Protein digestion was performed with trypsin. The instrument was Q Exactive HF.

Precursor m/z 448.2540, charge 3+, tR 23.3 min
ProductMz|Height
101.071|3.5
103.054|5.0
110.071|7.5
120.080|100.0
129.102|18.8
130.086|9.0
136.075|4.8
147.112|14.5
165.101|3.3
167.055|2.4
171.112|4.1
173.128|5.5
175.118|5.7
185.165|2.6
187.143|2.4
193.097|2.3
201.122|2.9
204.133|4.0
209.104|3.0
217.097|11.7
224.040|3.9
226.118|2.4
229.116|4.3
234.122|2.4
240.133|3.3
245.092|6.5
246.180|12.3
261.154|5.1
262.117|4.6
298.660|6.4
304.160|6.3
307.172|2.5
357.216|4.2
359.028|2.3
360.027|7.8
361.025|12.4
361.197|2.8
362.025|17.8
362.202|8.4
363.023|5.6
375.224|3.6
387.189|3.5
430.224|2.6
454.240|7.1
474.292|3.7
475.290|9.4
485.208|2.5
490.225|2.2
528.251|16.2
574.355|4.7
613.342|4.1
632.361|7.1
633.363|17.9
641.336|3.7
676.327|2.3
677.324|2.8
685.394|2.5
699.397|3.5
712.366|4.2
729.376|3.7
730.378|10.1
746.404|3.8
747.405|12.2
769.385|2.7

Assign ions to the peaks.
y1+ = 147.112; y2+ = 261.154; y3+ = 362.202; y4+ = 475.290; y5+ = 574.355; b5+ = 528.251; b6+ = 641.336; b7+ = 769.385; y1-H2O+ = 129.102; y1-NH3+ = 130.086; y6-NH3+ = 685.394; a6+ = 613.342; imm Q = 101.071

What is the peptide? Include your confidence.
ARDANLQVITNK
Confidence: 99%
Probably co-isolated: FNGTVEVK [z=2] - y2+ = 246.180; b2+ = 262.117; y3+ = 375.224; y4+ = 474.292; y6+ = 632.361; y7+ = 746.404